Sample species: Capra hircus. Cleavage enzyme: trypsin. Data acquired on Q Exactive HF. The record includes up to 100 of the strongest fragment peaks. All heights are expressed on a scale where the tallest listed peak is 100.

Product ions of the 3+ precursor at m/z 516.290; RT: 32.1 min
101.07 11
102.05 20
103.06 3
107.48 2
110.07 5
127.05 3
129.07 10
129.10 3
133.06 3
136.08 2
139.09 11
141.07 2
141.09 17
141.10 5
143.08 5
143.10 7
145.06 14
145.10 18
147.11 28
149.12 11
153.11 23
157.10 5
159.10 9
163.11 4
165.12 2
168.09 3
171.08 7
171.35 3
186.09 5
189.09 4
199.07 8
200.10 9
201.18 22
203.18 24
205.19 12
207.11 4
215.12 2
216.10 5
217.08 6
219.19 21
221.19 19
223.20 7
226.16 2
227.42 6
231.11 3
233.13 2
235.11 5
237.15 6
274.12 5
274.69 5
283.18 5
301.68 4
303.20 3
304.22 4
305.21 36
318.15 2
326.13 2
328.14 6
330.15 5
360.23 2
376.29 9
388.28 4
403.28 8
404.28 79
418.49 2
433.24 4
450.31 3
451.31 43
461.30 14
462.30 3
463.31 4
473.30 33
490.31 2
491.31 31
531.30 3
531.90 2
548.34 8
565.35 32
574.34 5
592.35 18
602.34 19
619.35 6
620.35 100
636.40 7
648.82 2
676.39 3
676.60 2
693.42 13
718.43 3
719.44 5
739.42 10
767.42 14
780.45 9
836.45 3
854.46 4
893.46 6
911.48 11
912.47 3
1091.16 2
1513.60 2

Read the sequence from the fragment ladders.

The uncharged mass of the precursor at m/z 516.290 (3+) is 1545.848 Da.

Beginning at water plus a proton (19.018), read the y ions from the C-terminus:
y1 451.31: +432.29 = K(+304.21)
y2 565.35: +114.04 = N
y3 636.40: +71.05 = A
y4 693.42: +57.02 = G
y5 780.45: +87.03 = S
Final y -> MH+: 766.41 = a gap of unknown composition

From the N-terminus, the b series, with one proton (1.007) as its origin:
b1 404.28: +403.27 = V with the terminal +304.21
b2 491.31: +87.03 = S
b3 620.35: +129.04 = E
b4 767.42: +147.07 = F
b5 854.46: +87.04 = S
b6 911.48: +57.02 = G
Gap from the last b ion to MH+ - H2O: 617.36 = a gap of unknown composition

The spectrum is assigned to [iTRAQ8plex]-VSEFSGANK[iTRAQ8plex], calculated mass 1545.861 Da.

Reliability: 0.99
Ion assignments: internal GA-CO (101.07); immonium E (102.05); internal GA (129.07); internal SG (145.06); internal AN (186.09); internal SE-CO (189.09); internal SE-H2O (199.07); internal FS-CO (207.11); internal SGA (216.10); internal SE (217.08); y1++ (226.16); internal FS (235.11); y2++ (283.18); cleaved tag (305.21); a1+ (376.29); b1+ (404.28); y1+ (451.31); a2+ (463.31); b2-H2O+ (473.30); b2+ (491.31); y2-NH3+ (548.34); y2+ (565.35); a3+ (592.35); b3-H2O+ (602.34); b3+ (620.35); y3+ (636.40); y4-NH3+ (676.39); y4+ (693.42); a4+ (739.42); b4+ (767.42); y5+ (780.45); b5-H2O+ (836.45); b5+ (854.46); b6-H2O+ (893.46); b6+ (911.48)